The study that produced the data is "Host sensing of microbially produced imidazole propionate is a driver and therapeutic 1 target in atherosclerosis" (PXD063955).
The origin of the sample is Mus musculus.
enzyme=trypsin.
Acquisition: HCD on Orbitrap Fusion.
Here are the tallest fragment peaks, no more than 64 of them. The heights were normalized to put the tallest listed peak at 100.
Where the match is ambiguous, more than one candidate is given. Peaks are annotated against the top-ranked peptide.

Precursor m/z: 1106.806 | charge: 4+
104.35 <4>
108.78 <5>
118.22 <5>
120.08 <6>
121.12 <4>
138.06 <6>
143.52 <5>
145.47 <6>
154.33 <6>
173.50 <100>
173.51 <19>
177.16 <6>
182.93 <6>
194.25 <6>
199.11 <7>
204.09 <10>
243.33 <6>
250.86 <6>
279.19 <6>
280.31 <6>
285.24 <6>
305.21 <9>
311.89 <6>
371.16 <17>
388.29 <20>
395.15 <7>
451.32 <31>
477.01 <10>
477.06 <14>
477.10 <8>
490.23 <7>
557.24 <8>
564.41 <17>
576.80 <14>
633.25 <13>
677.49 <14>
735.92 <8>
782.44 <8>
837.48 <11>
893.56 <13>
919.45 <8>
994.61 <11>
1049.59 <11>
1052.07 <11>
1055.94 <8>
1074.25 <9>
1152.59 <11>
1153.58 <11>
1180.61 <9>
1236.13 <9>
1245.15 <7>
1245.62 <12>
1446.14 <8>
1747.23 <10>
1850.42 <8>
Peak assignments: imm(F) (120.08), b2+ (199.11), tag ion (305.21), b4+ (371.16), y1+ (451.32), internal-PSWAD (557.24), y2+ (564.41), b8++ (576.80), b6+ (633.25), y3+ (677.49), internal-FDSK(tmtpro) (782.44), y5+ (893.56), y6+ (994.61), b8+ (1152.59), y15++ (1180.61), y16-H2O++ (1236.13), y16++ (1245.15)
Sequence: PTGDFDSK(tmtpro)PSWADQVEEEGEDDK(tmtpro)C(cam)VTSELLK(tmtpro) (confidence 90%)
Elemental formula: C173[13C]21H302N40[15N]6O68S
Calculated monoisotopic mass: 4423.1835 Da
Matched intensity: 33%
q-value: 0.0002
Protein: Eukaryotic translation initiation factor 3 subunit G (Eif3g, Q9Z1D1)
Taxon: Mus musculus
Order not fixed by the main ion series: P1-T2, G3-D4, F5-D6, S7-K8, P9-V15, E17-V25, S27-E28